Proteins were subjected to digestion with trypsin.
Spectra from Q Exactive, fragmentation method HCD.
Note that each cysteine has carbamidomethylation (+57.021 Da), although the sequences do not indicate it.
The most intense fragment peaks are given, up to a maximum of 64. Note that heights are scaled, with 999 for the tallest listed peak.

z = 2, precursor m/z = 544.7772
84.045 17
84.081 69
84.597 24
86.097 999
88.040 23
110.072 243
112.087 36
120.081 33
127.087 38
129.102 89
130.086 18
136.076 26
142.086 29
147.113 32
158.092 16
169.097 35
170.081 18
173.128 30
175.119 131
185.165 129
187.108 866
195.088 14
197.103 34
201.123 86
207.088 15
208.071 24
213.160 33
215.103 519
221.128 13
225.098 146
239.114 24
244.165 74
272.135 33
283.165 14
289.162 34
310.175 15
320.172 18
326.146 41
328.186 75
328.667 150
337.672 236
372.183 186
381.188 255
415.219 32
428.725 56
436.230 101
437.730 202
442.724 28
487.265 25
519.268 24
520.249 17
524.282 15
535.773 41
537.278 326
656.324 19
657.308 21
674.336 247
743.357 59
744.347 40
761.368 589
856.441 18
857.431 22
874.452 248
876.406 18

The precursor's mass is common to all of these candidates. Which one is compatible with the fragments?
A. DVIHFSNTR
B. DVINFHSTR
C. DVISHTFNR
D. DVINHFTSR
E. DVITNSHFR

Candidate C.

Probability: 99%
Peak labels:
imm. L/I 86.10
a1 88.04
imm. H 110.07
imm. R-NH3 112.09
imm. F 120.08
y1-NH3 158.09
int IS-CO 173.13
y1 175.12
int VI-CO 185.17
a2 187.11
int SH-CO 197.10
int IS 201.12
int SH-H2O 207.09
int VI 213.16
b2 215.10
int SH 225.10
int HT 239.11
y2-NH3 272.14
y2 289.16
b3-H2O 310.18
int SHT 326.15
b3 328.19
y5-H2O 2+ 328.67
y5 2+ 337.67
y6-H2O 2+ 372.18
y6 2+ 381.19
b4 415.22
y7-H2O 2+ 428.73
y3 436.23
y7 2+ 437.73
y8 2+ 487.27
y4-H2O 519.27
y4-NH3 520.25
precursor-H2O 2+ 535.77
y4 537.28
y5-H2O 656.32
y5-NH3 657.31
y5 674.34
y6-H2O 743.36
y6-NH3 744.35
y6 761.37
y7-H2O 856.44
y7-NH3 857.43
y7 874.45